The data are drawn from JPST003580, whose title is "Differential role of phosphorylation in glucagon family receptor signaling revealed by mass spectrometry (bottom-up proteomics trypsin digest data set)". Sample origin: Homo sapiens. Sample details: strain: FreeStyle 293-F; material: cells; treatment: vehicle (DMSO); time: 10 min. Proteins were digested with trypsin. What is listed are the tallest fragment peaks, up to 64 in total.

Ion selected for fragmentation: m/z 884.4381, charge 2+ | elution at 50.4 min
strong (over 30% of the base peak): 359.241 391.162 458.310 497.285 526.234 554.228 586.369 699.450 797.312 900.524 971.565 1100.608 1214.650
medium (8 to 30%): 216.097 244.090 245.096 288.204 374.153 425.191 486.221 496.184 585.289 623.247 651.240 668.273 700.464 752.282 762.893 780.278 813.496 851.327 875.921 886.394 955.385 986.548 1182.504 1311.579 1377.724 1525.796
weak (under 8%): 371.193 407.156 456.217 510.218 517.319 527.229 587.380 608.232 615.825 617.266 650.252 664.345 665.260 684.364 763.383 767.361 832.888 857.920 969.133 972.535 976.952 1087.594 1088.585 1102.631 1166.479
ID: (+57.02)-GEFYNEASNLQVAIR 65%; GE(+57.02)FYNEASNLQVAIR 5%; something unlisted 30%
Too few site-determining ions to place the modification firmly.
Neutral mass: 1766.862 Da
What each peak is, taking the likeliest candidate: y2 +IR = 288.204 | y3 +A = 359.241 | y4 +V = 458.310 | y5 +Q = 586.369 | y6 +L = 699.450 | y7 +N = 813.496 | y8 +S = 900.524 | y9 +A = 971.565 | y10 +E = 1100.608 | y11 +N = 1214.650 | y12 +Y = 1377.724 | y13++ +F = 762.893 | b2 +(+57.02)-GE = 244.090 | b3 +F = 391.162 | b4 +Y = 554.228 | b5 +N = 668.273 | b6 +E = 797.312 | b8 +AS = 955.385 | b10 +NL = 1182.504 | b5-H2O = 650.252 | b5-NH3 = 651.240 | b6-NH3 = 780.278 | b7-NH3 = 851.327 | a2 = 216.097 | a4 = 526.234 | parent-NH3++ = 875.921 | internal YNE = 407.156